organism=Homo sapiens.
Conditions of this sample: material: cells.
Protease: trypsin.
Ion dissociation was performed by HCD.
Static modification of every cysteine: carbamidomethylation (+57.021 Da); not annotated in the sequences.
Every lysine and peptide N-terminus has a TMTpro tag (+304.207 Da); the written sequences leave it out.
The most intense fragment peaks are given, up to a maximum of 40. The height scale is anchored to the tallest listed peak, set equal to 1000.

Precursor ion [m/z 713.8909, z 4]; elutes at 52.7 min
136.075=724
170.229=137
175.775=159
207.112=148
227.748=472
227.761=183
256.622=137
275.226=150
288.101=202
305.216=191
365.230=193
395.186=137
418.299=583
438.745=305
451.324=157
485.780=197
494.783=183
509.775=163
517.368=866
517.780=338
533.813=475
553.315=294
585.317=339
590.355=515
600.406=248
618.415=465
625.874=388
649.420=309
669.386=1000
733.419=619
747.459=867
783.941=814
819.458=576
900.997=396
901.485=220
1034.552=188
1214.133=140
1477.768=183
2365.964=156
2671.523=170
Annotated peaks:
y1 +K 451.324
y3 +PT 649.420
y7 2+ 533.813
y8 2+ +L 590.355
y9 2+ +A 625.874
y10 2+ +S 669.386
y11 2+ +Q 733.419
y12 2+ +T 783.941
y13 2+ +A 819.458
y14 2+ +Y 900.997
b1 +L 418.299
b2 +V 517.368
b3 +T 618.415
b4 +E 747.459
b3-H2O 600.406
b7-H2O 1034.552
immonium Y 136.075
cleaved tag 305.216
Top hit: LVTEM[Oxidation]GTYATQSALSSSRPTK
Assignment confidence: 99%
Mods: oxidation on M5
Elemental formula: C110[13C]14H208N28[15N]4O41S
Calculated mass: 2851.5247 Da
Error: +3.4 ppm
Intensity explained: 67%
Bond coverage: 14 of 20
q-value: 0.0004
Protein's organism: Homo sapiens
Neutral mass: 2851.534 Da